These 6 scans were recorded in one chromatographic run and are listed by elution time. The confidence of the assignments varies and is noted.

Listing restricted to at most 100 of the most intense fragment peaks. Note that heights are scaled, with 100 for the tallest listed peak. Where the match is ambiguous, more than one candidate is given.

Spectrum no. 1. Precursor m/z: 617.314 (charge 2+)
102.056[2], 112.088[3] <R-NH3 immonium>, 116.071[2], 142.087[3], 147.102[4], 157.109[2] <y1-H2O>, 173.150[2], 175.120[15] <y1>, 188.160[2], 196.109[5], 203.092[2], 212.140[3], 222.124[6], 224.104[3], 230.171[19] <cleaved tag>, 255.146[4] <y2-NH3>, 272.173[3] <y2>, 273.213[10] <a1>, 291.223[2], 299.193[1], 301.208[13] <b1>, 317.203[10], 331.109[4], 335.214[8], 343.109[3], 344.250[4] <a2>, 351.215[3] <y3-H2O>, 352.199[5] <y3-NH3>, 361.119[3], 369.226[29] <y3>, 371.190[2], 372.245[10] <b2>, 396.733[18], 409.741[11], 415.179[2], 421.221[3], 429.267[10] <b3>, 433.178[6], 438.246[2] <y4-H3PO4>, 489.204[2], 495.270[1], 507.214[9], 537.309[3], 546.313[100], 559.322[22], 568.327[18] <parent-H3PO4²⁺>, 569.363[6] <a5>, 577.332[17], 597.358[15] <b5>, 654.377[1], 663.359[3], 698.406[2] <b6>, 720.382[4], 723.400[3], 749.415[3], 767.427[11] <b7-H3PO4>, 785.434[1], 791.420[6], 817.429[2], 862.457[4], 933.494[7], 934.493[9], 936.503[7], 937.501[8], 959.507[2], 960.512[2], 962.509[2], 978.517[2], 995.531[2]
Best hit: (+229.16)-AAGPATS(+79.97)PPR
Match confidence: 99%
Lower-ranked matches: -
Modifications: a TMT 6/10/11-plex tag on the N-terminus and phosphorylation on S7
Calculated monoisotopic mass: 1232.6117 Da
Backbone bonds with an ion: 8 of 9
From protein: Phosphatidylinositol 4,5-bisphosphate 5-phosphatase A (Inpp5j, P59644)
Taxon: Mus musculus
Observed mass: 1232.613 Da

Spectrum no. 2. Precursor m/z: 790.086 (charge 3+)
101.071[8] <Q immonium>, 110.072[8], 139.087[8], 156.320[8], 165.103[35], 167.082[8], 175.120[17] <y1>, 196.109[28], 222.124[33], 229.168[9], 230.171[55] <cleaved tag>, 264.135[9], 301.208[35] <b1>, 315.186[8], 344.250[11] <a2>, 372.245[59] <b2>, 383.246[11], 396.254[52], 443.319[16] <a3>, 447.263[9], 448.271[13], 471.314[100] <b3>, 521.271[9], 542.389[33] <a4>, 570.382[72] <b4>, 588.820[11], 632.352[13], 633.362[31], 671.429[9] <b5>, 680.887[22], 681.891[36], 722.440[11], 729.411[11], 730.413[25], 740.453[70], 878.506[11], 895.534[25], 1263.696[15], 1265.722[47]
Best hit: (+229.16)-AAVVTLQS(+79.97)AY(+79.97)RGMK(+229.16)VR
Match confidence: 75%
Lower-ranked matches: (+229.16)-AAVVT(+79.97)LQS(+79.97)AYRGMK(+229.16)VR [10%]; (+229.16)-AAVVT(+79.97)LQSAY(+79.97)RGMK(+229.16)VR [5%]
From protein: Abnormal spindle-like microcephaly-associated protein homolog (Aspm, Q8CJ27)
Taxon: Mus musculus
Observed mass: 2367.236 Da

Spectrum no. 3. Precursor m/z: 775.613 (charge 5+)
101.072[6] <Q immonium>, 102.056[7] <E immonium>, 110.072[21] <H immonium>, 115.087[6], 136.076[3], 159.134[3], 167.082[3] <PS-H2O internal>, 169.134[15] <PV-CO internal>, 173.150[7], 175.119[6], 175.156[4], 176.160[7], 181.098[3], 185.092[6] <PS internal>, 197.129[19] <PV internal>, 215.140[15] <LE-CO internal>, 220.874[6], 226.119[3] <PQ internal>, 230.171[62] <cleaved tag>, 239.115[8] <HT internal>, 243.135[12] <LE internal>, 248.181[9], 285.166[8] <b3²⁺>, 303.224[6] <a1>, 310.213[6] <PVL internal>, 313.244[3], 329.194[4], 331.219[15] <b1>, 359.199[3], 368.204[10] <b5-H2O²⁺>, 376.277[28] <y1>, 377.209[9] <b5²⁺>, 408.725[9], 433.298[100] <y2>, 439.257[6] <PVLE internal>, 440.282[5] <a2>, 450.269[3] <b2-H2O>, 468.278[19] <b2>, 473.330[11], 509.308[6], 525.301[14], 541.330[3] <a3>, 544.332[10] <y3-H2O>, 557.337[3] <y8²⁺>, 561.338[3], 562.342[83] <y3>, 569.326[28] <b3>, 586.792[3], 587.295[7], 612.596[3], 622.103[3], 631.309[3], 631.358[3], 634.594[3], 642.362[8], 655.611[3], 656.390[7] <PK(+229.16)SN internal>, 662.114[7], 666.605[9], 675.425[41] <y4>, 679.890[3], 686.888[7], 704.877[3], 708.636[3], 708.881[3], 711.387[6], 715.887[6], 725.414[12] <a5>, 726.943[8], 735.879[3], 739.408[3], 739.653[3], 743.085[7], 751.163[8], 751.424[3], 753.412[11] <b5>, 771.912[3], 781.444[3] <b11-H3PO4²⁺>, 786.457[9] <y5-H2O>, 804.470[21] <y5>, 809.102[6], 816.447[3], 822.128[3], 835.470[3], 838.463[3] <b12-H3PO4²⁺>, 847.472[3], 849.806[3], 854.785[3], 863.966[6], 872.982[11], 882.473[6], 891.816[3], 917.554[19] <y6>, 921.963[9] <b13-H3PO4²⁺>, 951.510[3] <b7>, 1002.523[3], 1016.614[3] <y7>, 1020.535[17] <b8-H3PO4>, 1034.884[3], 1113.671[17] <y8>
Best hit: (+229.16)-THTPSPTS(+79.97)PK(+229.16)SNS(+79.97)PQK(+229.16)HTPVLELEGK(+229.16)
Match confidence: 75%
Lower-ranked matches: (+229.16)-THTPSPTS(+79.97)PK(+229.16)SNSPQK(+229.16)HT(+79.97)PVLELEGK(+229.16) [10%]; (+229.16)-THTPSPTSPK(+229.16)S(+79.97)NS(+79.97)PQK(+229.16)HTPVLELEGK(+229.16) [5%]
From protein: Adenylyl cyclase-associated protein 2 (Cap2, Q9CYT6)
Taxon: Mus musculus
Observed mass: 3873.029 Da

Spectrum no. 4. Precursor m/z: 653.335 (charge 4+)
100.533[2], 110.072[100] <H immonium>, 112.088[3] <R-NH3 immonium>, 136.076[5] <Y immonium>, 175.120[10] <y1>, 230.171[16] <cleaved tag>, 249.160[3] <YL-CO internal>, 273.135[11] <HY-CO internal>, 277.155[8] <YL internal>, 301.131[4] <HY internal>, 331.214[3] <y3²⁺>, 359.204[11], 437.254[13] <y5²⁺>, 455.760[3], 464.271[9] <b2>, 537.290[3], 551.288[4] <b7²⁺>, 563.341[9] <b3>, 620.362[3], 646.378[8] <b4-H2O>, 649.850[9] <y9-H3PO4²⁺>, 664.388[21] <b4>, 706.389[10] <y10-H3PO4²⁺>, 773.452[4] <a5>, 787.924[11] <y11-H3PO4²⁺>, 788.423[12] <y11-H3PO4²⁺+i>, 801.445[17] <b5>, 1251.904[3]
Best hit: (+229.16)-FSVTHHYLVQES(+79.97)PDK(+229.16)ER
Match confidence: 99%
Lower-ranked matches: -
Modifications: a TMT 6/10/11-plex tag on the N-terminus, phosphorylation on S12 and a TMT 6/10/11-plex tag on K15
Calculated monoisotopic mass: 2609.3045 Da
Backbone bonds with an ion: 8 of 16
From protein: Rab3 GTPase-activating protein catalytic subunit (Rab3gap1, Q80UJ7)
Taxon: Mus musculus
Observed mass: 2609.311 Da

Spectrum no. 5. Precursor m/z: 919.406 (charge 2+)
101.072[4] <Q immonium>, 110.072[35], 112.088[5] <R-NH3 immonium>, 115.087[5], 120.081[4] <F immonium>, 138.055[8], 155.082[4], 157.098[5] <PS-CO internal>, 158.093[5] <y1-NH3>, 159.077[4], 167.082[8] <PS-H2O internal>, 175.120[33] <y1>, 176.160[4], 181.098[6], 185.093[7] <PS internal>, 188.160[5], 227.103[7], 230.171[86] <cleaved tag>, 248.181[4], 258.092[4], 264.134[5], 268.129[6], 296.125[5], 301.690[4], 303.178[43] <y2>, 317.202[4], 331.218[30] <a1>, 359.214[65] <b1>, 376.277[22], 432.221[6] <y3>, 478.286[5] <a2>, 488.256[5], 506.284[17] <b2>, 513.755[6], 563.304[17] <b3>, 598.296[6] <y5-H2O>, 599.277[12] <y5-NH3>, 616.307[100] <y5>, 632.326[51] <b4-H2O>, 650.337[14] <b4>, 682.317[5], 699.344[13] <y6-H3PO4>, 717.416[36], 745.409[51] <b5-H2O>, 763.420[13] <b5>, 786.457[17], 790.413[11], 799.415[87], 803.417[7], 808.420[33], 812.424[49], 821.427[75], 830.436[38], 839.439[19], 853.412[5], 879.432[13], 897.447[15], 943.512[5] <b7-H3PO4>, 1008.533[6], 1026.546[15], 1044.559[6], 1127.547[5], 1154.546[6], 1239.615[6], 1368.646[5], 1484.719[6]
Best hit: (+229.16)-EFGSLPT(+79.97)T(+79.97)PSEQR
Match confidence: 90%
Lower-ranked matches: (+229.16)-EFGSLPT(+79.97)TPS(+79.97)EQR [5%]
Modifications: a TMT 6/10/11-plex tag on the N-terminus, phosphorylation on T7 and phosphorylation on T8
Calculated monoisotopic mass: 1836.7899 Da
Backbone bonds with an ion: 9 of 12
From protein: Syntaxin-7 (Stx7, O70439)
Taxon: Mus musculus
Observed mass: 1836.797 Da

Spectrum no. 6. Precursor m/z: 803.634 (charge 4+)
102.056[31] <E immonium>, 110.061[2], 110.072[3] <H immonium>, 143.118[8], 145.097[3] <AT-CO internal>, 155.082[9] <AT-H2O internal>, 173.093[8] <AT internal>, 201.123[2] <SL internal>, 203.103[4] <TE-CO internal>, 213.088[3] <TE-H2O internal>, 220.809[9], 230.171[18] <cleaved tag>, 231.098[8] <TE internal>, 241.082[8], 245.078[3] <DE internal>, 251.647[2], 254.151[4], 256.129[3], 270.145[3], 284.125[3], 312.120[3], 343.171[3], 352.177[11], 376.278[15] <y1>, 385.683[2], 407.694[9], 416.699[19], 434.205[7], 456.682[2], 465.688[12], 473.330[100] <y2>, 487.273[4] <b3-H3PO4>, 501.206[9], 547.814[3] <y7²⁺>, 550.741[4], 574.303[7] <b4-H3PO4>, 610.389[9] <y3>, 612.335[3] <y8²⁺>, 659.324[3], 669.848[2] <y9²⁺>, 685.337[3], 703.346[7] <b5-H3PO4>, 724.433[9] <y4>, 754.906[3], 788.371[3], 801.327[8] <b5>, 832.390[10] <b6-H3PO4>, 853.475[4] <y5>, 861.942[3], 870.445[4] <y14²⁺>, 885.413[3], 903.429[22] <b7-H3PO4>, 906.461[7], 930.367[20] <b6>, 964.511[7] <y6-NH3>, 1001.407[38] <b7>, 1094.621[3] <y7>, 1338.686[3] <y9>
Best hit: (+229.16)-STS(+79.97)SEEAVATEAGGSSLDELQENHPK(+229.16)
Match confidence: 30%
Lower-ranked matches: (+229.16)-S(+79.97)TSSEEAVATEAGGSSLDELQENHPK(+229.16) [30%]; (+229.16)-ST(+79.97)SSEEAVATEAGGSSLDELQENHPK(+229.16) [20%]; (+229.16)-STSS(+79.97)EEAVATEAGGSSLDELQENHPK(+229.16) [15%]
From protein: Unconventional prefoldin RPB5 interactor (Uri1, Q3TLD5)
Taxon: Mus musculus
Observed mass: 3210.507 Da

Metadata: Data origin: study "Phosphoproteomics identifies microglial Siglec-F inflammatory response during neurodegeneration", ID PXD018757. Derived from Mus musculus. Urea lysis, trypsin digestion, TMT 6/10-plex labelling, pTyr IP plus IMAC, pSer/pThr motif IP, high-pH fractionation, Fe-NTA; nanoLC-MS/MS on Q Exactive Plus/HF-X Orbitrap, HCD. Conditions of this sample: method: TMT labelled, phosphopeptide enrichment, LC-MS/MS. Protease: trypsin. Fragmentation by HCD.